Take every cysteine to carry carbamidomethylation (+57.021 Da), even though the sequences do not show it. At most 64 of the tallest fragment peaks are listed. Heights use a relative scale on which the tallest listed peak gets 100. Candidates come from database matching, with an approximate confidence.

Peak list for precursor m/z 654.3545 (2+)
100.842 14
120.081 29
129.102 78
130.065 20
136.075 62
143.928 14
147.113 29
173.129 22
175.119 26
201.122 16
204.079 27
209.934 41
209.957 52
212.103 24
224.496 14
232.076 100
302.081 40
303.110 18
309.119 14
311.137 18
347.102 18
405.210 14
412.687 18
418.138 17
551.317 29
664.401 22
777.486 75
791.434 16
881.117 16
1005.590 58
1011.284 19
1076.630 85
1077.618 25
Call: ACADILLYQIK
How sure: 0.99
Molecular formula: C59H98N14O17S
Precursor error: -0.8 ppm
Matched intensity: 59%
Bonds covered: 7 of 10
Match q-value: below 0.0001
Source protein: DNA polymerase III polC-type (BSQ49_08625, A0A3Q8C9X3)
Residues: 152-162
Precursor neutral mass: 1306.694 Da
Order not fixed by the main ion series: A1-C2, Y8-I10
Peak assignments:
232.076,b(2)
1076.630,y(9)
129.102,y(1)-H2O
777.486,y(6)
136.075,immonium Y
1005.590,y(8)
551.317,y(4)
147.113,y(1)
204.079,a(2)
664.401,y(5)
347.102,int(CAD)
303.110,b(3)
418.138,b(4)
405.210,int(LYQ)

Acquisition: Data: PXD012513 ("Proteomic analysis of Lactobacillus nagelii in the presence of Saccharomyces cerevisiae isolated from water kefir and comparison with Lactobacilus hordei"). Experimental condition: organism: Liquorilactobacillus hordei; strain: TMW 1.1822; material: whole culture cells; treatment: none (single culture); time: 10 hour; medium: water kefir medium. The digesting enzyme was trypsin. The instrument in this experiment was Q Exactive HF; ions were fragmented by HCD.